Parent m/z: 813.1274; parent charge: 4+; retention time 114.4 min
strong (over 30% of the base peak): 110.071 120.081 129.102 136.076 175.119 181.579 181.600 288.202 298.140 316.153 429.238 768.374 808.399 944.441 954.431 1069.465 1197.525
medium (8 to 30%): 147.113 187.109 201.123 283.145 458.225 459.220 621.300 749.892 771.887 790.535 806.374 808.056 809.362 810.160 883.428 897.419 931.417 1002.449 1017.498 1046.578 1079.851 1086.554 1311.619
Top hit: no reliable match
Several fragments fit a peptide of similar m/z: DSLLQDGEFSMDLR, 2+, precursor 813.38. Ions: y1 at 175.119; y2 at 288.202; b3 at 316.153; b4 at 429.238; y5 at 621.300; y6 at 768.374; y7 at 897.419; y8 at 954.431; y9 at 1069.465; y10 at 1197.525

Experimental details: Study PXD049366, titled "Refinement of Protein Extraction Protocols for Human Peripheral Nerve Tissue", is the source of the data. The sample under study is from Homo sapiens. Sample details: material: sural nerve tissue, fresh frozen; extract: RIPA buffer then 8 M urea, Bullet Blender; dose: 4700 µg tissue. Cleaved with trypsin. The instrument was Orbitrap Eclipse, and the fragmentation method was HCD.